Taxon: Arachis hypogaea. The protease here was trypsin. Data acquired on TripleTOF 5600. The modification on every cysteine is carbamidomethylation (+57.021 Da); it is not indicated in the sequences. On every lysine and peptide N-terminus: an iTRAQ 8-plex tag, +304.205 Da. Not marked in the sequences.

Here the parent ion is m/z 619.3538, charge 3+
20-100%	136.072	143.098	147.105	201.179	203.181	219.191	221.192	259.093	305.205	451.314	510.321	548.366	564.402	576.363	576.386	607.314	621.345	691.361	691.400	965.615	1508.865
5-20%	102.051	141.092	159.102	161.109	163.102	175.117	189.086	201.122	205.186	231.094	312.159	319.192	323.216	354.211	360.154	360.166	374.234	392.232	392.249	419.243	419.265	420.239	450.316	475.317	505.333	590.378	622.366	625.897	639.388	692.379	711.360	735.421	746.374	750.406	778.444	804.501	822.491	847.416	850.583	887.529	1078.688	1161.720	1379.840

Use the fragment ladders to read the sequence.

Precursor: m/z 619.3538; charge: 3+; neutral mass: 1855.040 Da.

The y ladder begins at 19.018 (water plus a proton) and is read from the C-terminus:
y1 451.314: +432.296 = K(+304.21)
y2 564.402: +113.088 = L/I
y4 822.491: +258.089 = tentatively E + E
Gap from the last y ion to MH+: 1033.56 = a gap that this step does not resolve

b ladder (N-terminus first), start = proton (1.007):
b1 392.249: +391.242 = S with the terminal +304.21
b2 505.333: +113.084 = L/I
b3 576.363: +71.030 = A
b4 691.400: +115.037 = D

The complement of y 822.491 lies 343.16 from b 691.400: a gap that this step does not resolve

Putting the steps together: SLAD<gap 343.16><gap 258.089>LK. This is not a full sequence. Each L may be isoleucine.

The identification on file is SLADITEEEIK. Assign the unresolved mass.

The gap of 343.16 is ITE, calculated 343.174.
The gap of 258.089 is EE, calculated 258.085.
The whole peptide comes to 1855.040 Da, against 1855.040 measured.

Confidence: secure
What each peak is:
* 451.314 = y1
* 691.400 = b4
* 564.402 = y2
* 576.363 = b3
* 548.366 = a3
* 392.249 = b1
* 887.529 = b6-H2O
* 822.491 = y4
* 505.333 = b2